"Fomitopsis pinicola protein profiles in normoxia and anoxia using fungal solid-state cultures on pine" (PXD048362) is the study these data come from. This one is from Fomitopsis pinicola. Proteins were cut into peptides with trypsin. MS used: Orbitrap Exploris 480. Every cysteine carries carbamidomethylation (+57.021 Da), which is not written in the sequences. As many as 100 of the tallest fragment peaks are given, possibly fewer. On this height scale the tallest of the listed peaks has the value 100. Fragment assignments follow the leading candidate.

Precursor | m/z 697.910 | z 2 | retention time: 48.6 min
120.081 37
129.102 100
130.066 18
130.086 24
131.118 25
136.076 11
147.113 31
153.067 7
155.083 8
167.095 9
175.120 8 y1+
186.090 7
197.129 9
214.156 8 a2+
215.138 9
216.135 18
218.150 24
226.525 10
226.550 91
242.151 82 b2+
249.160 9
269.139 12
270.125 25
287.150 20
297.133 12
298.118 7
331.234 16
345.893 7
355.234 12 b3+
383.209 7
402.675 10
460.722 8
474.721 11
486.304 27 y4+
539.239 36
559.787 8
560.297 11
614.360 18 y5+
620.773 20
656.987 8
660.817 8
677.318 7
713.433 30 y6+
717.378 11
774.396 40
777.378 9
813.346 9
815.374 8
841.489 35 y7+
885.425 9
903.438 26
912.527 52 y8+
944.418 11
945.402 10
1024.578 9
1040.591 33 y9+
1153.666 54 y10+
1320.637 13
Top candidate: LQLQAQVQPITR, almost certain
Calculated mass: 1393.8041 Da
Share of listed intensity explained: 30%
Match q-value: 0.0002
Measured neutral mass: 1393.805 Da
Residues the ladder does not order: L1-Q2, P9-T11